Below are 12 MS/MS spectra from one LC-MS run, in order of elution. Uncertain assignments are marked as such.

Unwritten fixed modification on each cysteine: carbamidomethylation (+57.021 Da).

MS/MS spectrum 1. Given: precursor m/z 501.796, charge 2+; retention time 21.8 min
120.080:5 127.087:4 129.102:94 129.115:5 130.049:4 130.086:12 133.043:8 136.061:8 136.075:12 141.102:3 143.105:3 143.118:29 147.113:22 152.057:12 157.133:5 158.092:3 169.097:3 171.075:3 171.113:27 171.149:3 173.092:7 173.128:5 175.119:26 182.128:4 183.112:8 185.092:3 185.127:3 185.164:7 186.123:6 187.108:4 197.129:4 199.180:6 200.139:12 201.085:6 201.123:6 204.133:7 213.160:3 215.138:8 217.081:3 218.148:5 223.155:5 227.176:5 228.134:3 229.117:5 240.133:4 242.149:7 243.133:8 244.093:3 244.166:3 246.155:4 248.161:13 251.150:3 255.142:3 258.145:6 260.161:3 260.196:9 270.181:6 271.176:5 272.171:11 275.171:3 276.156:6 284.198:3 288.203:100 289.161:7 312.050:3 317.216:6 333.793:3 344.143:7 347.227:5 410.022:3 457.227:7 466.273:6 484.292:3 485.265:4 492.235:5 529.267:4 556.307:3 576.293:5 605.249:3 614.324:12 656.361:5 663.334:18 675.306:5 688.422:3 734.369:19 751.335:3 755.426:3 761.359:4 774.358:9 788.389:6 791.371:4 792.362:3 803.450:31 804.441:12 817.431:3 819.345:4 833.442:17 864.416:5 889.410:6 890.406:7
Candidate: GKEDLLVTK
P(correct): 60%
Also possible: none of these (40%)
What each peak is:
- y1, 147.113
- y2, 248.161
- y3, 347.227
- y6, 688.422
- b2, 186.123
- b6, 656.361
- b7, 755.426
- y1-H2O, 129.102
- y1-NH3, 130.086
- b2-NH3, 169.097

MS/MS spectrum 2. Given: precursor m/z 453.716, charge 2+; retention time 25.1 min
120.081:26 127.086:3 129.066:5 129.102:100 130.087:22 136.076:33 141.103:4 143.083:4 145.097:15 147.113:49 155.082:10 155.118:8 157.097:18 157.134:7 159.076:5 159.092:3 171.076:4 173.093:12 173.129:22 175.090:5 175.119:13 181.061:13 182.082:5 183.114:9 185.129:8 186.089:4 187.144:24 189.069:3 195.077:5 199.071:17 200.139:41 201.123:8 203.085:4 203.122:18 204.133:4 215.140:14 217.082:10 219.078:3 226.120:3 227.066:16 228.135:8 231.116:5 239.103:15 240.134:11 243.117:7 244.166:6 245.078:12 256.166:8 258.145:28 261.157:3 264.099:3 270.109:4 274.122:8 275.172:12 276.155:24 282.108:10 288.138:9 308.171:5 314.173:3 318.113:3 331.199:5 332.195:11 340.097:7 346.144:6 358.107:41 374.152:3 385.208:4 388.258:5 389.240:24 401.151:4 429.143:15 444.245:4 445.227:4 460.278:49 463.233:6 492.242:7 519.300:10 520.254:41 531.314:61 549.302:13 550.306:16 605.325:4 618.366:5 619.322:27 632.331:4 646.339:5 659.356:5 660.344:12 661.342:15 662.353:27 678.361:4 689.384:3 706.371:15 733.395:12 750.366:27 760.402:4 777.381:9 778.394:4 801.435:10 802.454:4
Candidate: EDMAALEK
P(correct): 99%
Also possible: -
Elemental formula: C37H63N9O15S
Residues whose order the peaks leave open: none
What each peak is:
- y1, 147.113
- y2, 276.155
- y3, 389.240
- y4, 460.278
- y5, 531.314
- y6, 662.353
- y7, 777.381
- b2, 245.078
- y1-H2O, 129.102
- y1-NH3, 130.087
- y2-H2O, 258.145
- b2-H2O, 227.066
- b3-H2O, 358.107
- b4-H2O, 429.143
- a2, 217.082
- int(AAL), 256.166
- int(MAA), 274.122
- int(ALE), 314.173
- int(DMA), 318.113
- int(AALE), 385.208

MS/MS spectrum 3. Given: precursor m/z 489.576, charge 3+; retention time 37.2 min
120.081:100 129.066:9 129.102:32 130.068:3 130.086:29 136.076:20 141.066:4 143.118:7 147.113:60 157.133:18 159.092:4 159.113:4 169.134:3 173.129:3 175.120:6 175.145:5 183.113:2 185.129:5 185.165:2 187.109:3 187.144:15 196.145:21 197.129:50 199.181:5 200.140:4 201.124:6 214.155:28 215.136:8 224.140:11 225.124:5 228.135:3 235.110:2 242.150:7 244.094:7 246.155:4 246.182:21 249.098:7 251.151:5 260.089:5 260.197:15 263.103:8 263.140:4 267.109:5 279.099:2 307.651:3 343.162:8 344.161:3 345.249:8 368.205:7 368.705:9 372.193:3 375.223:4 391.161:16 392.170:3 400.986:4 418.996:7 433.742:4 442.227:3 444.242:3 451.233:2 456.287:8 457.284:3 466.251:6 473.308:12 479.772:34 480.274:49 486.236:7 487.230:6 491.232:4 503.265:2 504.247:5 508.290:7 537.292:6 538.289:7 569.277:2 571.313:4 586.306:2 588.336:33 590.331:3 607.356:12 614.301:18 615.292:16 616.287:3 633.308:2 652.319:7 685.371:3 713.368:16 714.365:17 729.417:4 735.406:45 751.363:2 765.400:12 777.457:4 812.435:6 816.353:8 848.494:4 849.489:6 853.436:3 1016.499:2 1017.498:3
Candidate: ALEHYTDLYDVK
P(correct): 35%
Also possible: none of these (65%)
What each peak is:
- y1, 147.113
- y2, 246.182
- y7, 853.436
- y8, 1016.499
- b2, 185.129
- b4, 451.233
- b5, 614.301
- b5++, 307.651
- y1-H2O, 129.102
- y1-NH3, 130.086
- a2, 157.133
- immonium Y, 136.076
- y8 13C, 1017.498

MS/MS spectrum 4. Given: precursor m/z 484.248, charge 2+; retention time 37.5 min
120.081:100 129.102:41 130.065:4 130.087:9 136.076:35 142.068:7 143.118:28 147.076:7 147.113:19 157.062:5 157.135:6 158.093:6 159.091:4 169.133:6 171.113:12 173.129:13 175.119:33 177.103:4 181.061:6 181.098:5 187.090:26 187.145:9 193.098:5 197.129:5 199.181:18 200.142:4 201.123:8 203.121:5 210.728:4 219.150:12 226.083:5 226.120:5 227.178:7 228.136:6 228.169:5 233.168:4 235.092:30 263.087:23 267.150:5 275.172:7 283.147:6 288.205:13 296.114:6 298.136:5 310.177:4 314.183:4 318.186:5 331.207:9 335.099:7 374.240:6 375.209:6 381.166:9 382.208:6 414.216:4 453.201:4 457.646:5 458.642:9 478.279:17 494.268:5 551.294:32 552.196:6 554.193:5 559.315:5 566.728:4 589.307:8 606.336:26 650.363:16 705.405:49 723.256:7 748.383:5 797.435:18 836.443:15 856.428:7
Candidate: MMVQFVGR
P(correct): 95%
Also possible: -
Elemental formula: C42H70N12O10S2
Residues whose order the peaks leave open: V6-G7
What each peak is:
- y1, 175.119
- y3, 331.207
- y4, 478.279
- y5, 606.336
- y6, 705.405
- y7, 836.443
- b2, 263.087
- y1-NH3, 158.093
- y3-NH3, 314.183
- y5-NH3, 589.307
- a2, 235.092
- immonium F, 120.081

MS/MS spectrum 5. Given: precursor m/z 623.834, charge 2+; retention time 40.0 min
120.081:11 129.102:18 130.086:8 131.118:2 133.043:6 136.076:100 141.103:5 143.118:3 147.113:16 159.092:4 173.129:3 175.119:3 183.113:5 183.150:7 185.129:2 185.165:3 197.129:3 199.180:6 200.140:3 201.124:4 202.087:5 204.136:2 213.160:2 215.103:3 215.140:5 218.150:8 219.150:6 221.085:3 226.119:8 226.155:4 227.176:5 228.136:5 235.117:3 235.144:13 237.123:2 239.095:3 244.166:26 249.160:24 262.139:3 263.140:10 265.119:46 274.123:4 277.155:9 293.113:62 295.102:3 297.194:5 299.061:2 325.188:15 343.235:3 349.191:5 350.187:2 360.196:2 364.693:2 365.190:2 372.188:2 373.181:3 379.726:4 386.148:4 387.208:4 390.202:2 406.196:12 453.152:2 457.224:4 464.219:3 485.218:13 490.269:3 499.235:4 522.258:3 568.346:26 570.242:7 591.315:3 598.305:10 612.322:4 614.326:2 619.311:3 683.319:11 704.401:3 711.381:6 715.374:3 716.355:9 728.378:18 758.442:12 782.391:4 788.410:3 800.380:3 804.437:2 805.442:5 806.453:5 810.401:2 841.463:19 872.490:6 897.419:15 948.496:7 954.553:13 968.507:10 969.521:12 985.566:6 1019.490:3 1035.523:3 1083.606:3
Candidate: YEIHGKVAAMK
P(correct): 90%
Also possible: -
Elemental formula: C56H91N15O15S
Residues whose order the peaks leave open: G5-K6, V7-A8
What each peak is:
- y1, 147.113
- y3, 349.191
- y7, 704.401
- y8, 841.463
- y9, 954.553
- y10, 1083.606
- b2, 293.113
- b3, 406.196
- b6, 728.378
- b6++, 364.693
- b9, 969.521
- y1-H2O, 129.102
- y1-NH3, 130.086
- b7-NH3, 810.401
- a2, 265.119
- int(AAM), 274.123
- immonium Y, 136.076

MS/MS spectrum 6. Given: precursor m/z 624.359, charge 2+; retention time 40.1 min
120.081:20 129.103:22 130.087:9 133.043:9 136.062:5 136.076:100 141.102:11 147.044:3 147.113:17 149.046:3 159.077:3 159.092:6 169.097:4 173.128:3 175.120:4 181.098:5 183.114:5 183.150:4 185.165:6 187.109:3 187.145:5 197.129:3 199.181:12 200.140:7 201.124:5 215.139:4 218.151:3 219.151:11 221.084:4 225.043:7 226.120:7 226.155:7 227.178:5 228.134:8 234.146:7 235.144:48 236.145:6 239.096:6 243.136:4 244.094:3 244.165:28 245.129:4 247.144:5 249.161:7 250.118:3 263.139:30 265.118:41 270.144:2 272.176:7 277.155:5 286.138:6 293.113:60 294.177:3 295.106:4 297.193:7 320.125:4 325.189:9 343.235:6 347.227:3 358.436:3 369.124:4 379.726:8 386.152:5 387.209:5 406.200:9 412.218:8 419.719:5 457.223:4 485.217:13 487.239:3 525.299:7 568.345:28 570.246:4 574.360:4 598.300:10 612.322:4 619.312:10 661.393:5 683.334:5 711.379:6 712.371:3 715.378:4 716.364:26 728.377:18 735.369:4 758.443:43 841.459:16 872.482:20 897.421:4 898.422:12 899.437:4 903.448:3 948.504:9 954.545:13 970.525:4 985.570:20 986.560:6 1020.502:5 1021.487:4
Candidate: YVINPSGGLISK
P(correct): 90%
Also possible: -
Elemental formula: C57H94N14O17
Residues whose order the peaks leave open: Y1-V2, G7-L9
What each peak is:
- y1, 147.113
- y2, 234.146
- y3, 347.227
- y6, 574.360
- y7, 661.393
- y8, 758.443
- y8++, 379.726
- y9, 872.482
- y10, 985.570
- b2, 263.139
- y1-H2O, 129.103
- y1-NH3, 130.087
- b2-H2O, 245.129
- a2, 235.144
- int(GGL), 228.134
- int(INP), 325.189
- int(INPS), 412.218
- immonium Y, 136.076

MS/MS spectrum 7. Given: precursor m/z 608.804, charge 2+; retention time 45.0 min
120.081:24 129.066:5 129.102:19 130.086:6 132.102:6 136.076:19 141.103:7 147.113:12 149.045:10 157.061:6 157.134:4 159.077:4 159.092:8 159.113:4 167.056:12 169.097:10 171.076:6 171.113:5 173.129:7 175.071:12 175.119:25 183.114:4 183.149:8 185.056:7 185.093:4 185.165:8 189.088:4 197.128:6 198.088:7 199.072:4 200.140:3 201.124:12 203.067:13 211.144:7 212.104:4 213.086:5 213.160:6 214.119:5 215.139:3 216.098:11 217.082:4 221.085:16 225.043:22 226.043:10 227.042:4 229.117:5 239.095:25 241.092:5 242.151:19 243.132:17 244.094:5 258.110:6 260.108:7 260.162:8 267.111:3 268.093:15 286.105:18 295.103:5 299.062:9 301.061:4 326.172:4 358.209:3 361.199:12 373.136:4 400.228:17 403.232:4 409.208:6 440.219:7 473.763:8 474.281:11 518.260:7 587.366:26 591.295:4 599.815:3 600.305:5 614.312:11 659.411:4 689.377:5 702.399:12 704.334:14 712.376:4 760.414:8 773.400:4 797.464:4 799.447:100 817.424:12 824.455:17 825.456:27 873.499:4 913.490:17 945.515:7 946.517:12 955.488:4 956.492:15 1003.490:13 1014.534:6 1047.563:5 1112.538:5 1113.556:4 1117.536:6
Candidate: VNGELWDLDR
P(correct): 90%
Also possible: -
Elemental formula: C53H81N15O18
Residues whose order the peaks leave open: G3-E4, L8-D9
What each peak is:
- y1, 175.119
- y3, 403.232
- y4, 518.260
- y5, 704.334
- y6, 817.424
- y8, 1003.490
- y9, 1117.536
- b2, 214.119
- immonium W, 159.092

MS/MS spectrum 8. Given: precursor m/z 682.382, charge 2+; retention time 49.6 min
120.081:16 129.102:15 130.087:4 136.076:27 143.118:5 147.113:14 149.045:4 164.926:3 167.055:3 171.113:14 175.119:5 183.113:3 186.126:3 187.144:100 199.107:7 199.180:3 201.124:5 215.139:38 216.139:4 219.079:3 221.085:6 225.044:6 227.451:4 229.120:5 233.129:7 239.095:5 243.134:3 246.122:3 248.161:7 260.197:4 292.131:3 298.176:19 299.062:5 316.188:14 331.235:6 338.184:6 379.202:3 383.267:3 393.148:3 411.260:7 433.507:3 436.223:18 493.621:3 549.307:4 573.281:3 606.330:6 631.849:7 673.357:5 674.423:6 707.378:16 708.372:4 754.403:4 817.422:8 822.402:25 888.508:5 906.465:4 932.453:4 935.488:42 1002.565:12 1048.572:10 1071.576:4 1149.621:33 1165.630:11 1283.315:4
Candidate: no peptide assigned

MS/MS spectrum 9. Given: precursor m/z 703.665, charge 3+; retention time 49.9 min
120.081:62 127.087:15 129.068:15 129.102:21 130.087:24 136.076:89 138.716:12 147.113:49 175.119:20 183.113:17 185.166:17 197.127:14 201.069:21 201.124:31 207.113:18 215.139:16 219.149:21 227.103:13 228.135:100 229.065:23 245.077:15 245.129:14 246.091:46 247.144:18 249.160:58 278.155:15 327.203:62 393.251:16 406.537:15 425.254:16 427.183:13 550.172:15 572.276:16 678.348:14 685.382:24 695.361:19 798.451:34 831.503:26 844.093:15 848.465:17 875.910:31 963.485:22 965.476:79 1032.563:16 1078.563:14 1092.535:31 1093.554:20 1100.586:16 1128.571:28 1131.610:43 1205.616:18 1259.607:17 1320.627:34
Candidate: MNLSDEVDLEDYVARPDK
P(correct): 90%
Also possible: -
Elemental formula: C89H141N23O34S
Residues whose order the peaks leave open: M1-N2, L3-D8, Y12-R15, P16-D17
What each peak is:
- y1, 147.113
- y7, 848.465
- y8, 963.485
- y9, 1092.535
- y10, 1205.616
- b2, 246.091
- b15++, 875.910
- y1-H2O, 129.102
- y1-NH3, 130.087
- b2-NH3, 229.065
- immonium Y, 136.076

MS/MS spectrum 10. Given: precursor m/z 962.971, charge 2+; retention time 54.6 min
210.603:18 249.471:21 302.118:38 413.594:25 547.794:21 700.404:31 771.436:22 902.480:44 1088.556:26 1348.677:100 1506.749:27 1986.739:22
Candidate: STMVGTPYWMAPEVVTR
P(correct): 90%
Also possible: -
Elemental formula: C86H133N21O25S2
Residues whose order the peaks leave open: S1-V4, G5-T6, P7-Y8, P12-R17
What each peak is:
- y6, 700.404
- y7, 771.436
- y8, 902.480
- y9, 1088.556
- y11, 1348.677
- y13, 1506.749
- b3-H2O, 302.118

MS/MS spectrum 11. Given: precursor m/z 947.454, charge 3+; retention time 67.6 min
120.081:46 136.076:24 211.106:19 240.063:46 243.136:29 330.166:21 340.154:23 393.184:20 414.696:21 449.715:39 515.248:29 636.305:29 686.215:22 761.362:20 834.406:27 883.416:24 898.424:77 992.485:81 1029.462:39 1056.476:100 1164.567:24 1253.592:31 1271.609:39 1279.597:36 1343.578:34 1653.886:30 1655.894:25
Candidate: QVEVDGAQAMLEILDTAGTEQFTAM[Oxidation]R
P(correct): 90%
Also possible: -
Elemental formula: C119H194N32O44S2
Residues whose order the peaks leave open: Q1-A9, L11-E12, D15-A17, G18-T19, E20-T23, A24-R26
What each peak is:
- y3, 393.184
- y7++, 449.715
- y9, 1056.476
- y12, 1343.578
- b9, 898.424
- b10, 1029.462
- b12, 1271.609
- y7-CH4SO, 834.406
- y11-CH4SO, 1164.567
- b2-NH3, 211.106
- b3-NH3, 340.154
- b12-H2O, 1253.592
- int(LDT), 330.166
- immonium F, 120.081

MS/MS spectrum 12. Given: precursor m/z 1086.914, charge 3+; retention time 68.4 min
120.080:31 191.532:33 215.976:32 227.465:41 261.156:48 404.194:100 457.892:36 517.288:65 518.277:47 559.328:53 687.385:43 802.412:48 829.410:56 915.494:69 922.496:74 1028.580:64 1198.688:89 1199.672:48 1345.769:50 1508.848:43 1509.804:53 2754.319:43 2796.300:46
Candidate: FQQLPSQPGQTSPLLQYFGILLDQGQLNK
P(correct): 90%
Also possible: -
Elemental formula: C149H232N38O44
Residues whose order the peaks leave open: F1-Q3, P5-Q7, P8-L14, L15-Q16, G19-I20, G25-L27, N28-K29
What each peak is:
- y2, 261.156
- y5, 559.328
- y6, 687.385
- y7, 802.412
- y8, 915.494
- y9, 1028.580
- y11, 1198.688
- y12, 1345.769
- y13, 1508.848
- b3, 404.194
- b4, 517.288
- b7, 829.410
- b14, 1509.804
- immonium F, 120.080

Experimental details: Sample conditions: organism: Turritopsis sp; material: cyst; treatment: mechanical injury. Peptides were generated by digestion with trypsin. How were the spectra acquired? On LTQ Orbitrap, using HCD.